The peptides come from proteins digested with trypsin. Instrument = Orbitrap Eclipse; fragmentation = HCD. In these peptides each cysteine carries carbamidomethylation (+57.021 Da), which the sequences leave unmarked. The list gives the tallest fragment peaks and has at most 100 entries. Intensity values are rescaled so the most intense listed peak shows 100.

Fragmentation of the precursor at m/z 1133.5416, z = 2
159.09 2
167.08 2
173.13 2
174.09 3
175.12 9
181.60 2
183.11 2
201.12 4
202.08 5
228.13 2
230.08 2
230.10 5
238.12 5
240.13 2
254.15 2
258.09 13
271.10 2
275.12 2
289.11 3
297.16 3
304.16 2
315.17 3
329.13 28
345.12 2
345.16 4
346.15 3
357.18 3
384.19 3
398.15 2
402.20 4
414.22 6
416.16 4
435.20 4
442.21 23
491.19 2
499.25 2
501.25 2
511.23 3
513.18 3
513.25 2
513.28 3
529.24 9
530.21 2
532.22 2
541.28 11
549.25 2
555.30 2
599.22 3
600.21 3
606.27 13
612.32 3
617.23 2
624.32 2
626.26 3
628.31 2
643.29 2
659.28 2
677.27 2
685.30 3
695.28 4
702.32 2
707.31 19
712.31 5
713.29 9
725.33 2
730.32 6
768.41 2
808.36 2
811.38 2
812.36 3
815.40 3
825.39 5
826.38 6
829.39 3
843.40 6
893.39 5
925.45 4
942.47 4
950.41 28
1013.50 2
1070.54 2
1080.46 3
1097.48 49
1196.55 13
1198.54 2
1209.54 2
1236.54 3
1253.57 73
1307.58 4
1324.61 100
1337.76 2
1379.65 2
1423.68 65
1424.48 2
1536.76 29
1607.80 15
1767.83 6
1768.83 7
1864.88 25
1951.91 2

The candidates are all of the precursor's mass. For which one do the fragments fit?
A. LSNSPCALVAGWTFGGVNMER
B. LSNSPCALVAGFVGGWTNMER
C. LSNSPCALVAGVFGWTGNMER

Final answer: C, LSNSPCALVAGVFGWTGNMER. Count of matched b and y ions: 23 for A, 25 for B and 28 for C.

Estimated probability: 0.99
Annotated peaks: y_12 1324.61 | y_11 1253.57 | y_13 1423.68 | y_9 1097.48 | y_14 1536.76 | y_8 950.41 | int. PCA 329.13 | y_17 1864.88 | int. PCAL 442.21 | y_6 707.31 | y_15 1607.80 | int. PC 258.09 | y_10 1196.55 | y_5 606.27 | int. PCALV 541.28 | y_1 175.12 | b_7-NH3 713.29 | y_16 M+1 1768.83 | b_7 730.32 | b_8 843.40 | b_8-NH3 826.38 | y_16 1767.83 | b_7-H2O 712.31 | int. SN 202.08 | y_7 893.39 | int. PC-CO 230.10 | b_8-H2O 825.39 | b_9 942.47 | b_4 402.20 | y_12-NH3 1307.58 | b_2 201.12 | int. SPCA 416.16 | b_9-NH3 925.45 | int. CAL 345.16 | y_3 435.20 | int. SNS 289.11 | b_4-H2O 384.19 | int. PCALVA 612.32 | a_8 815.40 | b_3 315.17 | b_3-H2O 297.16 | y_11-NH3 1236.54 | int. SN-CO 174.09 | y_9-NH3 1080.46 | immonium W 159.09 | int. SNS-H2O 271.10 | a_2 173.13 | y_4-NH3 532.22 | int. VAG 228.13 | y_2 304.16 | b_11 1070.54 | y_4 549.25 | a_7 702.32 | b_2-H2O 183.11 | y_18 1951.91 | b_6 659.28 | int. SPC 345.12 | b_10 1013.50 | b_5 499.25